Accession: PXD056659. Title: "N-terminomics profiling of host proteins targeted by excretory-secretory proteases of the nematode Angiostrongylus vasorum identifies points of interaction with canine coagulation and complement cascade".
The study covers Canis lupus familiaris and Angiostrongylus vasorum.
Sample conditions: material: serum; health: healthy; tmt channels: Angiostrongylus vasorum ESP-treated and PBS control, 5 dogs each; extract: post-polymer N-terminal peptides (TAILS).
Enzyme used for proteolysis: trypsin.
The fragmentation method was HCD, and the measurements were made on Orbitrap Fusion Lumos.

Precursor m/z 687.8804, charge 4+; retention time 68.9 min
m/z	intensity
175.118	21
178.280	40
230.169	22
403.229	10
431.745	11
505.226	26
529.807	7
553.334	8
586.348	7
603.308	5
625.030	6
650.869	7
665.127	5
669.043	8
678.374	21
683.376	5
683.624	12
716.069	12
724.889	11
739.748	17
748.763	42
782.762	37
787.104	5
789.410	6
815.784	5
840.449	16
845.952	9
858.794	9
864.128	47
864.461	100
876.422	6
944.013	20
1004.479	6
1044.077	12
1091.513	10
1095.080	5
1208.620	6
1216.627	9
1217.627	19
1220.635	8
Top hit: [+229.1629]-C[+57.0215]DK[+229.1629]PVLEK[+229.1629]SQC[+57.0215]LAEVER 0.99
Formula: C109[13C]12H205N28[15N]3O36S2 | Backbone bonds with an ion: 15 of 16 | Cleavage: one end was not made by the enzyme | Stretches of unproven order: P4-V5
Fragment annotation:
* 175.118 = y1
* 230.169 = whole tag
* 403.229 = y3
* 431.745 = b3++
* 505.226 = b2
* 529.807 = b5++
* 553.334 = b8+++
* 586.348 = b6++
* 603.308 = y5
* 625.030 = b10+++
* 650.869 = b7++
* 678.374 = b11+++
* 683.376 = p-H2O++++
* 683.624 = p-NH3++++
* 716.069 = b12+++
* 724.889 = y10++
* 739.748 = b13+++
* 748.763 = y15+++
* 782.762 = b14+++
* 787.104 = y16+++
* 789.410 = y11++
* 815.784 = b15+++
* 845.952 = y12++
* 858.794 = b16+++
* 876.422 = y7
* 944.013 = y14++
* 1004.479 = y8
* 1091.513 = y9